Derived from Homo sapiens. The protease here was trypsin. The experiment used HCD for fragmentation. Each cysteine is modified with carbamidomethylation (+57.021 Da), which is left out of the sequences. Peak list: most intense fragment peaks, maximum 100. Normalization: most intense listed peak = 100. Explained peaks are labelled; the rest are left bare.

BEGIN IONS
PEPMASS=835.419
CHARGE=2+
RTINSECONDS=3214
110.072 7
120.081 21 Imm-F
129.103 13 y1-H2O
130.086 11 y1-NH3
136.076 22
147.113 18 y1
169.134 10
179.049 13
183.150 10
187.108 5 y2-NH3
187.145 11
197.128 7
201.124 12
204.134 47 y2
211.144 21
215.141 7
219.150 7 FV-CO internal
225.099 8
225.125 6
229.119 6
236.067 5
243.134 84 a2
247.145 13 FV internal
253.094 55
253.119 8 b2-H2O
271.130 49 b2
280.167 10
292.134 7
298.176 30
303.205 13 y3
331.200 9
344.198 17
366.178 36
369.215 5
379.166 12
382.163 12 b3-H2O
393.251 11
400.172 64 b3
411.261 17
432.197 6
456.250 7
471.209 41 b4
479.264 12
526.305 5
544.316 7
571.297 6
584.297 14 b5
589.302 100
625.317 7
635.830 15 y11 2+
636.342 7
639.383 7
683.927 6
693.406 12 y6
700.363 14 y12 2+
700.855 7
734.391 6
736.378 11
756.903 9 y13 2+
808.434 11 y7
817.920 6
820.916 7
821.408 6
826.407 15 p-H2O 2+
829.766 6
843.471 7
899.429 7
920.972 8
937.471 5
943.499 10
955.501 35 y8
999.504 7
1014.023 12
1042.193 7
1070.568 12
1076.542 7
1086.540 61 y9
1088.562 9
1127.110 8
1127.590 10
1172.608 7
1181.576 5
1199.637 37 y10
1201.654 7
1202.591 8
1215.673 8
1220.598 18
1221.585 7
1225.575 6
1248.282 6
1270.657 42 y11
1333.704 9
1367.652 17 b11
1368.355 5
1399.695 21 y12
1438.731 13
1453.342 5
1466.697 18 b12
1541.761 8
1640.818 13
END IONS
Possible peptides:
1. [Acetyl]-DLEALMFDRSFVGK (prob. 99%)
Modifications: acetylation on the N-terminus
Theoretical neutral mass: 1668.8181 Da
Intensity explained: 48%
Cleavages seen: 11 of 13
Species: Homo sapiens
Measured neutral mass: 1668.823 Da